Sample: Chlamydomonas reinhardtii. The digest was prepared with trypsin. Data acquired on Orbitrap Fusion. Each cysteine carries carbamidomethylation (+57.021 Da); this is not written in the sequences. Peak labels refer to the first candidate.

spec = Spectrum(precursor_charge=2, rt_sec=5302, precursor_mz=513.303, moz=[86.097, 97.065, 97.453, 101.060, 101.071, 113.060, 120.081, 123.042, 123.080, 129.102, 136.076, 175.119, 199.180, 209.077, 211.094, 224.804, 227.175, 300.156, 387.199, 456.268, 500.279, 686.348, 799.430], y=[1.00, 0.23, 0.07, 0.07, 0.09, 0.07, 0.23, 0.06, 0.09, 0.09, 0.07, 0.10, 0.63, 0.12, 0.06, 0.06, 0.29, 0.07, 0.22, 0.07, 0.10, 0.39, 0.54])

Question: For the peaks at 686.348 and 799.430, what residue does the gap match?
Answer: That is a gap of 113.082, so it matches leucine or isoleucine (L/I) (residue mass 113.084).

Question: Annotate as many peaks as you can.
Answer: 86.097 imm. L/I, 175.119 y(1), 199.180 a(2), 227.175 b(2), 300.156 int LGE, 387.199 y(3), 500.279 y(4), 686.348 y(6), 799.430 y(7)

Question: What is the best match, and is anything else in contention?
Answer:
  LLLGEIPDR (firm, 99%)